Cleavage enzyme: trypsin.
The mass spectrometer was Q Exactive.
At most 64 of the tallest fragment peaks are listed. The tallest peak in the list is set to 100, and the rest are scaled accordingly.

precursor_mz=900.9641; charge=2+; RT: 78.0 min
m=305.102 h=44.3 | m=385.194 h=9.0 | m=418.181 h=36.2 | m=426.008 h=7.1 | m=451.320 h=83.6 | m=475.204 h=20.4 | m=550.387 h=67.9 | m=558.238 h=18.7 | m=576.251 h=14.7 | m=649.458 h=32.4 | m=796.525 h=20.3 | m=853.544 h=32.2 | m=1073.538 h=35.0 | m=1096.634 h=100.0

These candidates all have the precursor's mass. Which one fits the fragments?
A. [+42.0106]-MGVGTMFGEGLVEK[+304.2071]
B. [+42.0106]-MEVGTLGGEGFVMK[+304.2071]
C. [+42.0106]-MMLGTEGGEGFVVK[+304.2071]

Answer: C

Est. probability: 99%
Peak labels: b2+ (305.102); b3+ (418.181); y1+ (451.320); b4+ (475.204); y2+ (550.387); b5-H2O+ (558.238); b5+ (576.251); y3+ (649.458); y4+ (796.525); y5+ (853.544); y8+ (1096.634)